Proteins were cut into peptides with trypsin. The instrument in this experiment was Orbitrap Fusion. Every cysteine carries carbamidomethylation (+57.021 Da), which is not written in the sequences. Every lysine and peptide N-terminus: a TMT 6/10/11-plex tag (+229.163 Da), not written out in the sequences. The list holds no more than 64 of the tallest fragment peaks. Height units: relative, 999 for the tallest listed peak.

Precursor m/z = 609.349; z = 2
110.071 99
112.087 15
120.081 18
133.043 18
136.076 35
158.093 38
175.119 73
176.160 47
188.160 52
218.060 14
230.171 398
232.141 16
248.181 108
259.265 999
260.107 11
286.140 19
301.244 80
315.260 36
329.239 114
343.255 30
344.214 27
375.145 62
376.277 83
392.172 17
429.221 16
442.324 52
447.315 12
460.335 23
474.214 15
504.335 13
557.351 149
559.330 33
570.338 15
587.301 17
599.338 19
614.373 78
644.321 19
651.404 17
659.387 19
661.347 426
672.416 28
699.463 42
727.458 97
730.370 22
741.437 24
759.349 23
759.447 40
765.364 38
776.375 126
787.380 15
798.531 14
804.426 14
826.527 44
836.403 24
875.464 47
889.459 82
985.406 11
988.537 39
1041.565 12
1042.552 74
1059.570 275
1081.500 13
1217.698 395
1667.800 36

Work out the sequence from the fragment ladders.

Precursor: m/z 609.349; charge: 2+; neutral mass: 1216.683 Da.

For the y series, read from the C-terminus and start from water plus a proton (19.018):
y1 175.119: +156.101 = R
y2 232.141: +57.022 = G
y3 392.172: +160.031 = C(+57.02)
y 661.347: +269.175 = a gap consistent with L/I + R
y 776.375: +115.028 = D
y 889.459: +113.084 = L/I
From the end of the y ladder to the whole peptide (MH+): 328.23 = V with the terminal +229.16

b series from the N-terminal end, starting value H+ (1.007):
b1 329.239: +328.232 = V with the terminal +229.16
b2 442.324: +113.085 = L/I
b3 557.351: +115.027 = D
b4 614.373: +57.022 = G
b5 727.458: +113.085 = L/I
b6 826.527: +99.069 = V
Difference between MH+ less water and the last b ion: 373.15 = a gap of unknown composition

The peptide in the match is VLDGLVCGR, at 1216.680 Da by calculation. These steps cannot tell L from I.

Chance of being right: 99%
What each peak is:
ion	m/z
imm. R-NH3	112.087
imm. C(cam)	133.043
y1-NH3	158.093
y1	175.119
intact tag	230.171
y2	232.141
internal-LDG	286.140
a1	301.244
b1	329.239
y3-NH3	375.145
y3	392.172
b2	442.324
y4-NH3	474.214
b3	557.351
y5-NH3	587.301
b4	614.373
y6-NH3	644.321
y6	661.347
a5	699.463
b5	727.458
y7-NH3	759.349
y7	776.375
a6	798.531
b6	826.527
y8	889.459
parent	1217.698